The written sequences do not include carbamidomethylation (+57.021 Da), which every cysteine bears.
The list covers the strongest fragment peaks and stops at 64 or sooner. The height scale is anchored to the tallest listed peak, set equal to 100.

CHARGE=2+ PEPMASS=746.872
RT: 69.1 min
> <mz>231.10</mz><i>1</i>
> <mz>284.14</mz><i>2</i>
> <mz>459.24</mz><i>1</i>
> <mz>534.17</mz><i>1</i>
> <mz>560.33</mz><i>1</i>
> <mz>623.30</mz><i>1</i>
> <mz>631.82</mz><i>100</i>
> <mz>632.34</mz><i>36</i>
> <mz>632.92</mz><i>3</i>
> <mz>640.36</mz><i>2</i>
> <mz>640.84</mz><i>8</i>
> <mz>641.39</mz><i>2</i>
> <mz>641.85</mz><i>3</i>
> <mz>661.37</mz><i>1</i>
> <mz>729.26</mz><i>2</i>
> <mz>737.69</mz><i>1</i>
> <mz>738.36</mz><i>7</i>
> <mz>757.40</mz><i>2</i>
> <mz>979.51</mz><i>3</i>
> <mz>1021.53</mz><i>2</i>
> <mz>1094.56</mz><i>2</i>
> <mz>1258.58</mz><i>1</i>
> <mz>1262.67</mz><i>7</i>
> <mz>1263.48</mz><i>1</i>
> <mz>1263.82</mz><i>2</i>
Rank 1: MVPADGNFTTAIQK [0.90]
Molecular formula: C65H105N17O21S; Intensity explained: 60%; Backbone bonds with an ion: 5 of 13; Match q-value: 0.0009; Protein match: Tr-type G domain-containing protein (AB1Y20_019518, A0AB34JRC3); Position in protein: 117-130; Organism: Prymnesium parvum; Observed mass: 1491.729 Da; Peptide ends: one end was not made by the enzyme
Labelled peaks: 231.10 b2+, 459.24 y4+, 560.33 y5+, 631.82 y12++, 661.37 y6+, 979.51 y9+, 1262.67 y12+, 1263.48 y12+ isotope

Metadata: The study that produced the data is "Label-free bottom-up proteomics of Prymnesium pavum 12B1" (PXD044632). Sample source (organism): Prymnesium parvum. Peptides were produced with trypsin as the protease. MS2 spectra: CID, acquired on Orbitrap Fusion. Fragments were measured at unit resolution, so match them within 0.5 m/z.